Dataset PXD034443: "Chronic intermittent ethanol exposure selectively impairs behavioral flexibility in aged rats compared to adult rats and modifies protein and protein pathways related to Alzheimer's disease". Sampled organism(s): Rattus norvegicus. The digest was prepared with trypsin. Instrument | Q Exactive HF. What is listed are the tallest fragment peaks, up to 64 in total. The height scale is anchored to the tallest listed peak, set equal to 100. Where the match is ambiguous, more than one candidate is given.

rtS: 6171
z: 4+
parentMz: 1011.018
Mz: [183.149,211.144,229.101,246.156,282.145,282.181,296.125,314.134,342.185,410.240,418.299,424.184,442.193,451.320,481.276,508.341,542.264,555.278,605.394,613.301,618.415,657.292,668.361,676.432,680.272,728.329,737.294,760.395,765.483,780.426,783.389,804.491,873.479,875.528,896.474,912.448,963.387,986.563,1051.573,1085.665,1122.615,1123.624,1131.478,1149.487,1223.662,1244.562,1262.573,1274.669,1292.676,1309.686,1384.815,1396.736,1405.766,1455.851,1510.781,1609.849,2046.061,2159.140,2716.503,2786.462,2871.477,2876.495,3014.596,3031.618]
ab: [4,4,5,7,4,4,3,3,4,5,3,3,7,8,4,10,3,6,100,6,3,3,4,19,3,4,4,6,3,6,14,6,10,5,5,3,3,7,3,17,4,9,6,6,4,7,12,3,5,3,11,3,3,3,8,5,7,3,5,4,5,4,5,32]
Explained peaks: 451.320 y(1) +K[+304.2071]; 508.341 y(2) +G; 605.394 y(3) +P; 676.432 y(4) +A; 804.491 y(5) +Q; 875.528 y(6) +A; 1085.665 y(8) +PL; 1384.815 y(11) +PTT; 1455.851 y(12) +A; 680.272 b(6); 737.294 b(7) +G; 963.387 b(9) +PE; 1149.487 b(11) +SV; 1262.573 b(12) +L; 1131.478 b(11)-H2O; 1244.562 b(12)-H2O; 183.149 internal-LP-CO; 211.144 internal-LP; 229.101 internal-PM; 282.181 internal-PLA; 296.125 internal-PES-H2O; 314.134 internal-PES; 342.185 internal-PML; 410.240 internal-PLAQ; 442.193 internal-PDTQ; 481.276 internal-PLAQA; 542.264 internal-PMLAE; 555.278 internal-PDTQL; 613.301 internal-PMLAEA; 668.361 internal-PDTQLL
Best hit: FC[+57.0215]SGDLGPESVLPDTQLLDPMLAEAPTTPLAQAPGK[+304.2071] (90%)
Modifications: carbamidomethylation on C2 and a TMTpro tag on K36; Theoretical neutral mass: 4040.0447 Da; Cleavages seen: 14 of 35; Taxon: Rattus norvegicus; Residues whose order the peaks leave open: F1-L6, P8-E9, S10-V11, P13-E24, P26-T28, P29-L30